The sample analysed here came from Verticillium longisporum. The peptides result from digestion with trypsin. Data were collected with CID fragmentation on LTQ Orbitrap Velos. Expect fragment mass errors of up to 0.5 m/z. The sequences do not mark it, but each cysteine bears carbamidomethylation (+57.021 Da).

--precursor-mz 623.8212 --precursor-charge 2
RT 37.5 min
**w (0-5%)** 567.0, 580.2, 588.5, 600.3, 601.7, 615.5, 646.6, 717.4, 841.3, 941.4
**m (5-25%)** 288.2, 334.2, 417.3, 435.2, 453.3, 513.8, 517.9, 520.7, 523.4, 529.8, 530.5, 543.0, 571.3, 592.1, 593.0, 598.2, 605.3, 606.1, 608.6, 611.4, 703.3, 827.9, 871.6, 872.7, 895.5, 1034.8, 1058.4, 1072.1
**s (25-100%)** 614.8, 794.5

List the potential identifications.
{"STYTYTLELR": "confident"}

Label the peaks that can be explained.
288.2,y2
417.3,y3
530.5,y4
794.5,y6
895.5,y7
1058.4,y8
529.8,y8++
453.3,b4
717.4,b6
334.2,b3-H2O
435.2,b4-H2O
598.2,b5-H2O
941.4,b8-H2O
614.8,precursor-H2O++

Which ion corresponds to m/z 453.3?
The peak at m/z 453.3 is b4: the first 4 residues (STYT), charge 1+.